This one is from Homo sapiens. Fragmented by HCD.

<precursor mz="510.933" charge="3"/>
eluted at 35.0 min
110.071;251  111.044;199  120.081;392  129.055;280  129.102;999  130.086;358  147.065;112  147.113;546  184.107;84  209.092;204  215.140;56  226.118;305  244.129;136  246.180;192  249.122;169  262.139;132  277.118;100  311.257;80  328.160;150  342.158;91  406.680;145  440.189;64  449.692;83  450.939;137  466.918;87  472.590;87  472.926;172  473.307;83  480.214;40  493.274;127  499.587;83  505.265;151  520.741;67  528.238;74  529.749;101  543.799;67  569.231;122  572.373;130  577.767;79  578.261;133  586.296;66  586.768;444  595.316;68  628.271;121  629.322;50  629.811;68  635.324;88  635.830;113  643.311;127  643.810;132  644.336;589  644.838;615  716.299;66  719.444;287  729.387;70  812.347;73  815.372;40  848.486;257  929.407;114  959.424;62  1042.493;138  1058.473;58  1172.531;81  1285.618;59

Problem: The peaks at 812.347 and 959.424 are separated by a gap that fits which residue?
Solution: Gap: 147.077 | Match: phenylalanine (F) | Residue mass: 147.068

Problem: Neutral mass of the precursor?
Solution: 1529.777 Da, where the mass equals 3 times (m/z − 1.00728).

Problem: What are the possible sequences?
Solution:
#1 DKSNTHEFVNLVK	confident

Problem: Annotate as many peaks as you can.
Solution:
m/z 110.07: immonium H
m/z 120.08: immonium F
m/z 129.10: y1-H2O
m/z 130.09: y1-NH3
m/z 147.11: y1
m/z 226.12: b2-H2O
m/z 244.13: b2
m/z 246.18: y2
m/z 249.12: int. EF-CO
m/z 277.12: int. EF
m/z 342.16: b6²⁺
m/z 406.68: b7²⁺
m/z 440.19: int. SNTH
m/z 472.59: y12³⁺
m/z 473.31: y4
m/z 480.21: b8²⁺
m/z 493.27: y8²⁺
m/z 520.74: b9-H2O²⁺
m/z 528.24: b5-H2O
m/z 529.75: b9²⁺
m/z 543.80: y9²⁺
m/z 572.37: y5
m/z 577.77: b10-H2O²⁺
m/z 578.26: b10-NH3²⁺
m/z 586.77: b10²⁺
m/z 635.83: y11-NH3²⁺
m/z 643.31: b11²⁺
m/z 643.81: b11²⁺ iso1
m/z 644.34: y11²⁺
m/z 644.84: y11²⁺ iso1
m/z 719.44: y6
m/z 812.35: b7
m/z 848.49: y7
m/z 959.42: b8
m/z 1172.53: b10
m/z 1285.62: b11